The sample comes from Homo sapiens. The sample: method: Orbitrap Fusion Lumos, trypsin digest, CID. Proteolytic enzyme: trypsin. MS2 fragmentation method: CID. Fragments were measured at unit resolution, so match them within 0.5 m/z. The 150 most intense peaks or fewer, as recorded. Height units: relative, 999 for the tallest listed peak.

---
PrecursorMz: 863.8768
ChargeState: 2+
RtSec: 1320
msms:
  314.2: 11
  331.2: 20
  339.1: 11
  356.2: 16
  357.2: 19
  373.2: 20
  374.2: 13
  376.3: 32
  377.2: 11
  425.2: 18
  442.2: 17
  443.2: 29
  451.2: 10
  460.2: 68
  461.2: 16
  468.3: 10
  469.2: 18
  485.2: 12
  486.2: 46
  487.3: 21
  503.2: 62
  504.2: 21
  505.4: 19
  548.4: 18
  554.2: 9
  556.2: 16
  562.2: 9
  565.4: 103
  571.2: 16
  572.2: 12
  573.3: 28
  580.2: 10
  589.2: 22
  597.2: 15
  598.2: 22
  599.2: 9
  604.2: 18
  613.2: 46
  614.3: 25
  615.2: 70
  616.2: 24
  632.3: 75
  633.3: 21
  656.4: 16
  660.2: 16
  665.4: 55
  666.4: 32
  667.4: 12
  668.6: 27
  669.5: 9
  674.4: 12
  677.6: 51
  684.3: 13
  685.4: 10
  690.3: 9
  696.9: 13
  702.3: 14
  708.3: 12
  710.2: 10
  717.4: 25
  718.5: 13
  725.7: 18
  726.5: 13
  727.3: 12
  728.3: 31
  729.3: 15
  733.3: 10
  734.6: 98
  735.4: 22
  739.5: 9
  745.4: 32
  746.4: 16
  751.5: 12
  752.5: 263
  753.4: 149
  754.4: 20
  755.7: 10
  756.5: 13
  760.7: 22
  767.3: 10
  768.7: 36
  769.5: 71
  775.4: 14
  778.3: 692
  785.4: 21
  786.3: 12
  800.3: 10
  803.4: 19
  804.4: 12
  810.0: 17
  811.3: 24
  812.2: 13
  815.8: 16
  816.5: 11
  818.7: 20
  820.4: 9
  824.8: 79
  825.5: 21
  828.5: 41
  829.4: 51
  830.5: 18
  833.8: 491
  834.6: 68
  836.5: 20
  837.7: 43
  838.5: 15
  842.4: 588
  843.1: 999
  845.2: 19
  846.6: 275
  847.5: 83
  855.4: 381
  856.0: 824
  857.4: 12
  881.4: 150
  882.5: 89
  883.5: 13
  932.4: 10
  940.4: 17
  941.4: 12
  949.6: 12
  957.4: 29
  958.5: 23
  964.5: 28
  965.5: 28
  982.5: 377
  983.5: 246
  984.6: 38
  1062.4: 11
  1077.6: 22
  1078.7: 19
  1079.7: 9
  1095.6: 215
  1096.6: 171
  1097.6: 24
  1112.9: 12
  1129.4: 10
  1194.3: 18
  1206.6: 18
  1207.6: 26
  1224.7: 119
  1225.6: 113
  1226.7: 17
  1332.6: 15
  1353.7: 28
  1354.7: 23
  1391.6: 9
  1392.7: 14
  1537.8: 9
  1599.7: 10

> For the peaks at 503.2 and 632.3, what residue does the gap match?
The difference is 129.1, which corresponds to glutamate (E), residue mass 129.0.

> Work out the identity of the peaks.
376.3 -> y3; 665.4 -> y5; 752.5 -> y6; 881.4 -> y7; 982.5 -> y8; 1095.6 -> y9; 1224.7 -> y10; 1353.7 -> y11; 734.6 -> y12^2+; 778.3 -> y13^2+; 503.2 -> b4; 632.3 -> b5; 745.4 -> b6; 964.5 -> y8-H2O; 1077.6 -> y9-H2O; 1207.6 -> y10-NH3; 486.2 -> b4-NH3; 615.2 -> b5-NH3; 728.3 -> b6-NH3; 828.5 -> b7-H2O; 829.4 -> b7-NH3; 957.4 -> b8-H2O; 717.4 -> a6; 855.4 -> prec-H2O^2+; 377.2 -> y3 iso1; 504.2 -> b4 iso1; 616.2 -> b5-NH3 iso1; 633.3 -> b5 iso1; 729.3 -> b6-NH3 iso1; 746.4 -> b6 iso1; 753.4 -> y6 iso1; 830.5 -> b7-NH3 iso1; 882.5 -> y7 iso1; 983.5 -> y8 iso1; 1096.6 -> y9 iso1; 1225.6 -> y10 iso1; 1354.7 -> y11 iso1

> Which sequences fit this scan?
- [+43.0058]-ESNEELTESC[+57.0215]ETKK 85%

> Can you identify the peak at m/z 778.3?
The peak at m/z 778.3 is the ion y13^2+, which here means the last 13 residues (SNEELTESCETKK), charge 2+.

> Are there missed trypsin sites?
1, C-terminal to K13.

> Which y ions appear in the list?
y3, y5, y6, y7, y8, y9, y10, y11, y12 and y13.